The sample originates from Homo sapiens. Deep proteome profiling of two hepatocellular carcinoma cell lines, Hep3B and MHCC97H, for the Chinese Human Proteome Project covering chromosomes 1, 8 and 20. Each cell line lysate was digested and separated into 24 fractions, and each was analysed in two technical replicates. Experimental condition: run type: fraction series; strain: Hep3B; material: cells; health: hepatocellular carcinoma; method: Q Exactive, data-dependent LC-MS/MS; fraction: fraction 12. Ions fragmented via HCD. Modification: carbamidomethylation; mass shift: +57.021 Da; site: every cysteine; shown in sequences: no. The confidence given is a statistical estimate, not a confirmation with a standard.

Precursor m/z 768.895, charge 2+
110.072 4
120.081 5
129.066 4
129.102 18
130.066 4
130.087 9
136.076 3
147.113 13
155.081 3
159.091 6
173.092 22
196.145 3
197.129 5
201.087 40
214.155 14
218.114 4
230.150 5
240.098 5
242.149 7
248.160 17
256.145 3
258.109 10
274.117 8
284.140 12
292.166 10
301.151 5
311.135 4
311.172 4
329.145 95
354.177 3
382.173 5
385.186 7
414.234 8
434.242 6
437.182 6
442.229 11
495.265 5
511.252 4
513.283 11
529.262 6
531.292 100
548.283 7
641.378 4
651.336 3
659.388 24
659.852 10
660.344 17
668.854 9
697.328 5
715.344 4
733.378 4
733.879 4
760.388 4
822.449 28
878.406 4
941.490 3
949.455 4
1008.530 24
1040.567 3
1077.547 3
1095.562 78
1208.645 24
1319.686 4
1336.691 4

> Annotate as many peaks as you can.
129.102 is y1-H2O+ | 130.087 is y1-NH3+ | 136.076 is Y immonium | 147.113 is y1+ | 159.091 is W immonium | 173.092 is a2+ | 201.087 is b2+ | 214.155 is int(QI-CO) | 230.150 is y2-H2O+ | 240.098 is int(EQ-H2O) | 242.149 is int(QI) | 248.160 is y2+ | 256.145 is int(PW-CO) | 258.109 is int(EQ) | 274.117 is int(SW) | 284.140 is int(PW) | 292.166 is int(YK) | 301.151 is a3+ | 311.135 is b3-H2O+ | 329.145 is b3+ | 385.186 is int(PWT) | 414.234 is a4+ | 434.242 is y3+ | 437.182 is int(SWY) | 442.229 is b4+ | 511.252 is b5-H2O+ | 513.283 is y4-H2O+ | 529.262 is b5+ | 531.292 is y4+ | 548.283 is y8++ | 641.378 is y5-H2O+ | 659.388 is y5+ | 659.852 is y10-H2O++ | 660.344 is y10-NH3++ | 668.854 is y10++ | 697.328 is b6-H2O+ | 715.344 is b6+ | 733.378 is y11++ | 733.879 is y11++ isotope | 760.388 is precursor-NH3++ | 822.449 is y6+ | 878.406 is b7+ | 1008.530 is y7+ | 1077.547 is y8-H2O+ | 1095.562 is y8+ | 1208.645 is y9+ | 1319.686 is y10-NH3+

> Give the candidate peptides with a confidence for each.
#1 AEQISWYKPWTK (99%)